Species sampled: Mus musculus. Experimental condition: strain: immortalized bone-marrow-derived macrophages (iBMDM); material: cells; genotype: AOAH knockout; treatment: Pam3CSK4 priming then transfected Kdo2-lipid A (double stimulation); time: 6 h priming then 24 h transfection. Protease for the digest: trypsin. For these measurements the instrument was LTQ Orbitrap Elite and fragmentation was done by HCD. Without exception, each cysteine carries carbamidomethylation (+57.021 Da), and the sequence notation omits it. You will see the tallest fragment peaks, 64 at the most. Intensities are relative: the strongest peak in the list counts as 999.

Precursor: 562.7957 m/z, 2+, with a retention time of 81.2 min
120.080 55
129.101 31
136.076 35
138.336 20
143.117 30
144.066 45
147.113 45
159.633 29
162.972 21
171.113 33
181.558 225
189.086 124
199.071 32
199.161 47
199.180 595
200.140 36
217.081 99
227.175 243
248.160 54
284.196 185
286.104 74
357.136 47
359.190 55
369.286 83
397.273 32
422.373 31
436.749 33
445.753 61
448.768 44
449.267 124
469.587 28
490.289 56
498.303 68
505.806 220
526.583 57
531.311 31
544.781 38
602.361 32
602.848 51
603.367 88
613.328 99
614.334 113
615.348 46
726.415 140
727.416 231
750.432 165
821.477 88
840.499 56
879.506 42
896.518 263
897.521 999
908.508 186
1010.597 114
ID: DTSAFILETK
How sure: 0.99
Molecular formula: C50H81N11O18
Calculated monoisotopic mass: 1123.5761 Da
Mass error: +0.7 ppm
Measured neutral mass: 1123.577 Da
Order not fixed by the main ion series: D1-T2, L7-E8
Fragment matches:
147.113 → y1
248.160 → y2
490.289 → y4
603.367 → y5
750.432 → y6
821.477 → y7
908.508 → y8
217.081 → b2
129.101 → y1-18
359.190 → y3-18
445.753 → y8-18^2
199.071 → b2-18
286.104 → b3-18
357.136 → b4-18
189.086 → a2
120.080 → Imm-F
Looks chimeric with: ILGLLDTHLK [z=2] - b2 227.175, b3 284.196, y4 498.303, y5 613.328, y6 726.415, y8 896.518